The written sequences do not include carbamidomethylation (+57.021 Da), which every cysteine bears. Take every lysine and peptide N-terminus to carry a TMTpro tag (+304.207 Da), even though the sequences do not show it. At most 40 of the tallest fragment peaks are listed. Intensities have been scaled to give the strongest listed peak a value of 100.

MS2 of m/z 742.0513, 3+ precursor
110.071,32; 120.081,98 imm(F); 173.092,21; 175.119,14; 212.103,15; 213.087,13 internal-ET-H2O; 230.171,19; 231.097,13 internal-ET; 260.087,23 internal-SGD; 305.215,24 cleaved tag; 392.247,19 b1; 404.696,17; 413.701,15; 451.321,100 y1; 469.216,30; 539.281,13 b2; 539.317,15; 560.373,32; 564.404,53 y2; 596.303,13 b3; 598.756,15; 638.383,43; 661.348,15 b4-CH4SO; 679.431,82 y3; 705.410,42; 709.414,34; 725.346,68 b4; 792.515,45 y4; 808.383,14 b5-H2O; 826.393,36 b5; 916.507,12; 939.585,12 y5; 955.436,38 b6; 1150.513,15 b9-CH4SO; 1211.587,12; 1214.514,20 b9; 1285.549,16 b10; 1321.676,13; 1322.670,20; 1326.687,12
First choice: SM[+15.9949]GETESGDAFLDLK
Confidence in the match: secure
Next best: nothing close
Modifications: oxidation on M2
Precursor error: +4.2 ppm
Share of listed intensity explained: 64%
Cleavages seen: 12 of 14
Taxon: Homo sapiens
Order not fixed by the main ion series: S7-D9

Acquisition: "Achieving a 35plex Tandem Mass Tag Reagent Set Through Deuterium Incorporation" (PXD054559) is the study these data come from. Sample organism: Homo sapiens. The sample: material: cells. Protease for the digest: trypsin. Frag. method: HCD.